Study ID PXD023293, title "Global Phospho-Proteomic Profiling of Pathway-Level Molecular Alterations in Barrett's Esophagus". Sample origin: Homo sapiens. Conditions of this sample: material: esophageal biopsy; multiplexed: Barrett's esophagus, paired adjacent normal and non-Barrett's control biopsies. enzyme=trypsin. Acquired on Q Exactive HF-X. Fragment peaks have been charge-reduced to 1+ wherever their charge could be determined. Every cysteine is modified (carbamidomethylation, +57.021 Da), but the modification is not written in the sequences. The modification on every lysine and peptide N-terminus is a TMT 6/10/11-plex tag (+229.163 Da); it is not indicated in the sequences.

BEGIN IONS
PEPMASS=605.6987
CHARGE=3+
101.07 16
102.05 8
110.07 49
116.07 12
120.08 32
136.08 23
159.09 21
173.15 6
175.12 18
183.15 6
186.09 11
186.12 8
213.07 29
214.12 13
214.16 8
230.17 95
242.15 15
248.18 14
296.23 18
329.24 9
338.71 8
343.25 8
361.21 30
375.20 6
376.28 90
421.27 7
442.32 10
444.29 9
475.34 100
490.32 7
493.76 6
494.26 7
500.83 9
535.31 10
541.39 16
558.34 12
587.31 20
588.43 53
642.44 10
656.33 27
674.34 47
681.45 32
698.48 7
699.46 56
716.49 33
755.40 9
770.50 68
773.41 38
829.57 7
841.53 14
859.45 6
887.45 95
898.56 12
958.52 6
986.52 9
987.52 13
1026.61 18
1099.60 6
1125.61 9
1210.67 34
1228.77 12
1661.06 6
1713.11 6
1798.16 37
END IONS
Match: MPESVNVLQIVK (99%)
Mods: only the fixed ones | Precursor mass error: +0.1 ppm | Matched intensity: 56% | Taxon: Homo sapiens | Order not shown by the fragments: P2-E3
Annotation: 376.28 is y1; 475.34 is y2; 588.43 is y3; 716.49 is y4; 829.57 is y5; 361.21 is b1; 587.31 is b3; 674.34 is b4; 773.41 is b5; 887.45 is b6; 986.52 is b7; 1099.60 is b8; 698.48 is y4-H2O; 699.46 is y4-NH3; 656.33 is b4-H2O; 755.40 is b5-H2O; 859.45 is a6; 958.52 is a7; 186.12 is int(VN-CO); 214.12 is int(VN); 214.16 is int(LQ-CO); 242.15 is int(LQ); 101.07 is imm. Q; 102.05 is imm. E; 230.17 is cleaved tag